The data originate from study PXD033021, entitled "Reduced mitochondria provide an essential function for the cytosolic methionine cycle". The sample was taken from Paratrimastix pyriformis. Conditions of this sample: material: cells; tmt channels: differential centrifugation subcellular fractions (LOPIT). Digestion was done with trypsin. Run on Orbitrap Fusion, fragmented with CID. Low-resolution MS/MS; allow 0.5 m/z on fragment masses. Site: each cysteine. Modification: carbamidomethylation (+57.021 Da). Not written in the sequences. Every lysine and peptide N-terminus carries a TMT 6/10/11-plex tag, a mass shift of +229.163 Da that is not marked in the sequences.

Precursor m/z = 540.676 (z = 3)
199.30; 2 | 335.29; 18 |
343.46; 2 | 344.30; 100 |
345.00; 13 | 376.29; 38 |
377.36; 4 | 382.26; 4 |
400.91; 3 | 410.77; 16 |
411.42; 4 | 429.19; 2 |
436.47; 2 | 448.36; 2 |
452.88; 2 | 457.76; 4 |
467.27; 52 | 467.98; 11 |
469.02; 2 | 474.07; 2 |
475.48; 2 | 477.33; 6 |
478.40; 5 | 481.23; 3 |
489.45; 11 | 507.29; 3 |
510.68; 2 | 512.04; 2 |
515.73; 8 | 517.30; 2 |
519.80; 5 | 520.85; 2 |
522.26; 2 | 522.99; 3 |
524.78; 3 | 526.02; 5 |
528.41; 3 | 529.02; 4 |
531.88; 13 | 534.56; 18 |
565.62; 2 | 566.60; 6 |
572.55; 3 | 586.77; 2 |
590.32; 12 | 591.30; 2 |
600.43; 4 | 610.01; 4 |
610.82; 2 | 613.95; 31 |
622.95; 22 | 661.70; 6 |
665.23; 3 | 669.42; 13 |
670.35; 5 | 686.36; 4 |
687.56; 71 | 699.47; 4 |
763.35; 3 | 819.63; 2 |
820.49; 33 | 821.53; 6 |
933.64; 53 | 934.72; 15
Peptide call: VVYTAGLPTLK
Chance of being right: 0.99
Other possibilities: none
PTMs: only the fixed ones; Calculated mass: 1619.0064 Da; Cleavages seen: 6 of 10; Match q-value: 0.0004; Order taken from the database: V1-A5
What each peak is: 344.30 [y4++] | 376.29 [y1+] | 377.36 [y1+ M+1] | 382.26 [b5++] | 400.91 [y5++] | 410.77 [b6++] | 467.27 [b7++] | 489.45 [y2+] | 515.73 [b8++ or y8++] | 590.32 [y3+] | 613.95 [b10-H2O++] | 622.95 [b10++] | 669.42 [y4-H2O+] | 670.35 [y4-H2O+ M+1] | 687.56 [y4+] | 820.49 [b6+] | 821.53 [b6+ M+1] | 933.64 [b7+] | 934.72 [b7+ M+1]